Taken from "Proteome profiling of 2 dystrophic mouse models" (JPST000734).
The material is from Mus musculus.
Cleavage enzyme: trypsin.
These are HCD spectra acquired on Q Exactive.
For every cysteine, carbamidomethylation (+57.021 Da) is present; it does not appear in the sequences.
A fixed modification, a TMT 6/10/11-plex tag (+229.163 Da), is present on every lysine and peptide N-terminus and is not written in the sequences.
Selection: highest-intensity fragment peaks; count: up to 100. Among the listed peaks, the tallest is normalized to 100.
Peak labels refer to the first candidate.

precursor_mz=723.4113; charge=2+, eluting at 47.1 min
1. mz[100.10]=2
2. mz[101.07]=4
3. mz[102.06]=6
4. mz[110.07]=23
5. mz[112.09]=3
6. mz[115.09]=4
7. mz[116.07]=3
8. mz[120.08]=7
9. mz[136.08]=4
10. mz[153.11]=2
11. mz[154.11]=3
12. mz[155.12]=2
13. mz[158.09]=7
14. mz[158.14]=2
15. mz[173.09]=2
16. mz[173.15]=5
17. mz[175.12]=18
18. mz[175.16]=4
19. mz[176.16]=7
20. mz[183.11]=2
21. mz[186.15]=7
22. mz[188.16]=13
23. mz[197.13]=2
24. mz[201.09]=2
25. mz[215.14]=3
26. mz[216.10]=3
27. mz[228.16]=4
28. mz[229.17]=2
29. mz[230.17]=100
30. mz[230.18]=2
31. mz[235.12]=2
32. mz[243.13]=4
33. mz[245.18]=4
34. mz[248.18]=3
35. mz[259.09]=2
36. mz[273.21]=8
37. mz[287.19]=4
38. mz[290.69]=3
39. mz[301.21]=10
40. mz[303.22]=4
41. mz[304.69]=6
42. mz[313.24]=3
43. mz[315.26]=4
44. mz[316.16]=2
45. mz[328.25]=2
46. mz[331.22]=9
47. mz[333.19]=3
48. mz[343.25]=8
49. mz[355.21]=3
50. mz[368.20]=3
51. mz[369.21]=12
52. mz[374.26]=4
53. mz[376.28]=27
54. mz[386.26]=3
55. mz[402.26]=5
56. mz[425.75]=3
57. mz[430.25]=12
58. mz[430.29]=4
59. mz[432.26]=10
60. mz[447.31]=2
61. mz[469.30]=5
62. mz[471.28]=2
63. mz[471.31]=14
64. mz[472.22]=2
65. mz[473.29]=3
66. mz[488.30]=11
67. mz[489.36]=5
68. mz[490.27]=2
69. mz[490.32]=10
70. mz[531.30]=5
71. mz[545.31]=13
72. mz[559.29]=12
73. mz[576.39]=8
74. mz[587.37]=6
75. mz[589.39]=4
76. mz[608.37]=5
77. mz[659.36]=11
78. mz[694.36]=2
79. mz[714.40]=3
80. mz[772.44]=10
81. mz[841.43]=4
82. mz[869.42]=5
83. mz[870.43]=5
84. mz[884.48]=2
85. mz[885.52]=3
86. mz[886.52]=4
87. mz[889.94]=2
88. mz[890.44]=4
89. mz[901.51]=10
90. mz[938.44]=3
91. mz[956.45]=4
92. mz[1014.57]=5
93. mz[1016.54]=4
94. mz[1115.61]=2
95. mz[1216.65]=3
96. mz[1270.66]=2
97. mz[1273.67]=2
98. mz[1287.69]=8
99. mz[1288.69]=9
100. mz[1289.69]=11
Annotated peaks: 175.12 = y1 +R, 333.19 = y3 +SA, 432.26 = y4 +V, 901.51 = y8, 1016.54 = y9 +D, 1115.61 = y10 +V, 331.22 = b1 +T, 430.29 = b2 +V, 545.31 = b3 +D, 659.36 = b4 +N, 772.44 = b5 +L, 885.52 = b6 +L, 1014.57 = b7 +E, 158.09 = y1-NH3, 316.16 = y3-NH3, 884.48 = y8-NH3, 303.22 = a1, 714.40 = precursor-H2O^2, 102.06 = imm E, 112.09 = imm R-NH3, 230.17 = whole tag
Likeliest peptide: TVDNLLEVSAR, confident
Modifications: only the fixed ones
Elemental formula: C59[13C]4H109N16[15N]O21
Cleavages seen: 9 of 10
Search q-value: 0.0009
Species: Mus musculus
Measured neutral mass: 1444.808 Da
Order taken from the database: S9-A10